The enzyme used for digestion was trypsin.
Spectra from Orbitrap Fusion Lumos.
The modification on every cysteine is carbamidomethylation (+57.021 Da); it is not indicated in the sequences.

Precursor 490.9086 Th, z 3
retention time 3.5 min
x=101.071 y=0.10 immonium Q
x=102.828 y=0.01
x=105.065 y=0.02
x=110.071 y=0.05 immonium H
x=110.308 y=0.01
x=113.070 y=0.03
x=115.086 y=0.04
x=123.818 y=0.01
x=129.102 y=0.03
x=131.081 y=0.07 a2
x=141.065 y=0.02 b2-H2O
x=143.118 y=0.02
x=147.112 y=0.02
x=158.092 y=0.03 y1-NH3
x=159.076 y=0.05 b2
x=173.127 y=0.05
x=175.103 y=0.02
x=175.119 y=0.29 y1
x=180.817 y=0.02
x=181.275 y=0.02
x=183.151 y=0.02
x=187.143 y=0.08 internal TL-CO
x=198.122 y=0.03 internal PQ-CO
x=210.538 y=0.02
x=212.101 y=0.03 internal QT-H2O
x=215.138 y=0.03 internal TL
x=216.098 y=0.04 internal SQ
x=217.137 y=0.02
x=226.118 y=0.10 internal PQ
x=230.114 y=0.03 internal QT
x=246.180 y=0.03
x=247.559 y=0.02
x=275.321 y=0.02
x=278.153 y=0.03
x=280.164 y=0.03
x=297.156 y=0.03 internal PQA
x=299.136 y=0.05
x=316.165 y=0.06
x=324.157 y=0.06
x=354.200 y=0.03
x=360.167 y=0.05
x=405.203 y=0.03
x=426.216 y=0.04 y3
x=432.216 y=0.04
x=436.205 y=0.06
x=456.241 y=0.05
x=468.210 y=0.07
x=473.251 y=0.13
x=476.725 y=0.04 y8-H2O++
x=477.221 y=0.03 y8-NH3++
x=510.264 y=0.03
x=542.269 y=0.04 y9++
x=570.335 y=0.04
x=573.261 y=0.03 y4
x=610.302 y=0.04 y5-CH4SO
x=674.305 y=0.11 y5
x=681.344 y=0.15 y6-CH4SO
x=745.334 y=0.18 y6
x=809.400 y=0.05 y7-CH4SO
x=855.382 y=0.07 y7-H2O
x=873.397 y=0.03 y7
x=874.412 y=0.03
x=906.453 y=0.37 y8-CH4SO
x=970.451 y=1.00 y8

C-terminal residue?
Arginine, written R.

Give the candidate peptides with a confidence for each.
ASQTLPQATM(+15.99)NHR
Assignment confidence: 99%

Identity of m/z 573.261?
It is y4 at m/z 573.261: the last 4 residues (MNHR), charge 1+.

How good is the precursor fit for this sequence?
Using the theoretical m/z of 490.9088, one obtains an error of -0.4 ppm.